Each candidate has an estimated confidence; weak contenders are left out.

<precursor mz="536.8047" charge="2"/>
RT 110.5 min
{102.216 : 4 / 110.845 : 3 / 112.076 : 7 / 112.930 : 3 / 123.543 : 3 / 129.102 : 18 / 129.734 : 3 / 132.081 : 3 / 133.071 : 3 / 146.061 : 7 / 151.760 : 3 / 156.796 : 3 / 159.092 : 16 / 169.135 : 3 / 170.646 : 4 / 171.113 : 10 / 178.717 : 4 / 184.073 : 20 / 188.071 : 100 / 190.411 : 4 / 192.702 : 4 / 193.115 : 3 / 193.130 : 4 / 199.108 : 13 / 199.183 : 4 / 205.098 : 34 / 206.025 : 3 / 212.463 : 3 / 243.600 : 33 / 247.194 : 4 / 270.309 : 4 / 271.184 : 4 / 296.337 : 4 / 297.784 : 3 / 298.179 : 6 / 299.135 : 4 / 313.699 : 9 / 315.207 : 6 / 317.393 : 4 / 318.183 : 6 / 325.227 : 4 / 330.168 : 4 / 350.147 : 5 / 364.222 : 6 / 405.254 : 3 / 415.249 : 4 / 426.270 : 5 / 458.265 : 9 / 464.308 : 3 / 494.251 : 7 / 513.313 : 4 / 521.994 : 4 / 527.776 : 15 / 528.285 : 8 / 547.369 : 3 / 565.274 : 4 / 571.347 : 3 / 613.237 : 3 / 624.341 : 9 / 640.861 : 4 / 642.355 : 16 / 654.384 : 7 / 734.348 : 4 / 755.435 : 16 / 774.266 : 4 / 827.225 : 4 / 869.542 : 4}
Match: TPVKSELLW
Probability correct: 99%
PTMs: none
Mass error: -1.5 ppm
Share of listed intensity explained: 32%
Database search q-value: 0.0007
Source protein: Zinc finger protein 830 (ZNF830, Q96NB3)
Residues whose order the peaks leave open: T1-P2
Labelled peaks: y1 at 205.098 | b7 at 755.435 | immonium W at 159.092 | b6 at 642.355 | b2 at 199.108 | a2 at 171.113 | KSEL internal at 458.265 | b6-H2O at 624.341 | precursor-NH3^2 at 528.285 | PVKSEL internal at 654.384 | b3 at 298.179 | y2 at 318.183 | VKS internal at 315.207 | b4 at 426.270 | SEL internal at 330.168 | PVK internal at 325.227 | b5 at 513.313

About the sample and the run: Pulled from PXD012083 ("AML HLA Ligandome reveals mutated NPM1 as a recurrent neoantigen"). Sample: Homo sapiens. Experimental condition: material: peripheral blood mononuclear cells; clinical group: acute myeloid leukemia; extract: HLA-bound peptides (immunoprecipitation). Protease digestion: not performed. Ion dissociation was performed by HCD.